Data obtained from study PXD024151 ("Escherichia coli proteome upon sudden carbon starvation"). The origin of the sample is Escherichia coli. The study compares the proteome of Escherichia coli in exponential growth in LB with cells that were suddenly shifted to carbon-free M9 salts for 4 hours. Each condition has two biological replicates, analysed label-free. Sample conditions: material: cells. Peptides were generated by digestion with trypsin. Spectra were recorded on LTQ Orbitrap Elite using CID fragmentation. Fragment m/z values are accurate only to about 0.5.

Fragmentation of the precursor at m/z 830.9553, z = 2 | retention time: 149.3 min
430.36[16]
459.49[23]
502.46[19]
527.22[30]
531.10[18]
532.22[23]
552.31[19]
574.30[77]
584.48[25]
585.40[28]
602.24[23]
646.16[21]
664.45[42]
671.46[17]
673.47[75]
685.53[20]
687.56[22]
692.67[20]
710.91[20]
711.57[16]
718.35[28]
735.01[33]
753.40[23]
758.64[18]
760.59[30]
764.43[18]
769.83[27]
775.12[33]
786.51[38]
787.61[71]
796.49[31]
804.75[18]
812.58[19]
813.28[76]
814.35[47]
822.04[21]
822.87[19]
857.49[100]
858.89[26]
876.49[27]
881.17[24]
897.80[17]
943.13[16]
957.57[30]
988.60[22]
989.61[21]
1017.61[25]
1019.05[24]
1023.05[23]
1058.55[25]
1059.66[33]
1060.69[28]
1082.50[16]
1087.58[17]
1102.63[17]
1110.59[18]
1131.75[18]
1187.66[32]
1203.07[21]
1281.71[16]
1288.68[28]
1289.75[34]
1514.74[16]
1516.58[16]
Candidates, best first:
* TASITGACVALVDALQK	secure
PTMs: none; Calculated monoisotopic mass: 1659.8866 Da; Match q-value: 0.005; Source protein: Truncated inactive ribonuclease PH (rph, P0CG19); Position in protein: 127-143; Species: Escherichia coli; Measured neutral mass: 1659.896 Da; Order not shown by the fragments: T1-I4, G6-A7, C8-V9, D13-Q16
Peak assignments: 574.30 -> y(5), 602.24 -> b(7), 673.47 -> y(6), 786.51 -> y(7), 822.04 -> p-H2O++, 857.49 -> y(8), 988.60 -> b(11), 1059.66 -> y(10), 1087.58 -> b(12), 1187.66 -> y(12), 1288.68 -> y(13), 1514.74 -> b(16)